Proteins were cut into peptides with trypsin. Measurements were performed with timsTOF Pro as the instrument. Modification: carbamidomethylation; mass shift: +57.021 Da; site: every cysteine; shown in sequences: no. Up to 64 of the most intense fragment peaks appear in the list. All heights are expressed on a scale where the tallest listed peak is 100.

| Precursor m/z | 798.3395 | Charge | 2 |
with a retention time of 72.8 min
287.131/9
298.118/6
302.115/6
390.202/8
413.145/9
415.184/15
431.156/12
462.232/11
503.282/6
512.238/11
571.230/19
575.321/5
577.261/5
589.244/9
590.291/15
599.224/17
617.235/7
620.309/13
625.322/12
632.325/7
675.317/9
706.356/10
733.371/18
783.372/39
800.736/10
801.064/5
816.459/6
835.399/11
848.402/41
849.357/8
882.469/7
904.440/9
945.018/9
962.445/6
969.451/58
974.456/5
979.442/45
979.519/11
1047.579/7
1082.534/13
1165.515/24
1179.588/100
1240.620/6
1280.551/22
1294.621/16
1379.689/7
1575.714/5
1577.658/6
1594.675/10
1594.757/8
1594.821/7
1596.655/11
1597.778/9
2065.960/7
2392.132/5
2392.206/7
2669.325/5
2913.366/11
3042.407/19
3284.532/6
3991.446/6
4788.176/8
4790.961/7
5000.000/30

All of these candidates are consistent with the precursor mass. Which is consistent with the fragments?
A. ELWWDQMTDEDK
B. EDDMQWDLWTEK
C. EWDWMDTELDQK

Select C (EWDWMDTELDQK).

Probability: 0.99
Peak assignments: 298.12 b(2)-H2O | 390.20 y(3) | 413.15 b(3)-H2O | 431.16 b(3) | 503.28 y(4) | 589.24 a(4) | 599.22 b(4)-H2O | 617.24 b(4) | 632.33 y(5) | 733.37 y(6) | 848.40 y(7) | 979.44 y(8) | 1165.52 y(9) | 1280.55 y(10)
Likely interfering peptide: ADLDPIWYCEIAK (2+), giving 415.18 b(4) | 512.24 b(5) | 620.31 y(5) | 625.32 b(6) | 783.37 y(6) | 969.45 y(7) | 1082.53 y(8) | 1179.59 y(9) | 1294.62 y(10)